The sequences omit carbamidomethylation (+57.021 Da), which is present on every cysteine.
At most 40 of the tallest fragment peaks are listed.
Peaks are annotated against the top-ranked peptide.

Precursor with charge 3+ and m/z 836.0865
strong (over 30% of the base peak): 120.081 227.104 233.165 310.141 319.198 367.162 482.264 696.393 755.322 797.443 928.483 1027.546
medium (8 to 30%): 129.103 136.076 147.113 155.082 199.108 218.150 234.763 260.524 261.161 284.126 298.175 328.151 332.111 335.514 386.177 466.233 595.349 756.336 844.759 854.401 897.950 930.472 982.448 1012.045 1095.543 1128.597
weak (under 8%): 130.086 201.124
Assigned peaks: y1 +K (147.113), y2 +A (218.150), y3 +T (319.198), y4 +Y (482.264), y5 +L (595.349), y5^2 (298.175), y6 +T (696.393), y7 +T (797.443), y8 +M (928.483), y9 +V (1027.546), y10 +T (1128.597), b2 +FL (261.161), b6 (755.322), b7 +V (854.401), b8 +Q (982.448), b9 +I (1095.543), y1-H2O (129.103), y1-NH3 (130.086), y2-NH3 (201.124), a2 (233.165), internal-GP (155.082), internal-PE-CO (199.108), internal-PE (227.104), internal-GPE (284.126), internal-PET-H2O (310.141), internal-PET (328.151), internal-SDE (332.111), immonium F (120.081), immonium Y (136.076)
Likeliest peptide: FLYSDEVQIGPETVMTTLYTAK [secure]
Calculated mass: 2505.2349 Da; Share of listed intensity explained: 85%; Bond coverage: 15 of 21; Precursor neutral mass: 2505.238 Da; Order taken from the database: F1-L2, Y3-E6, G10-E12

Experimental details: Sample source (organism): Homo sapiens. The protease here was trypsin. Fragmentation: HCD.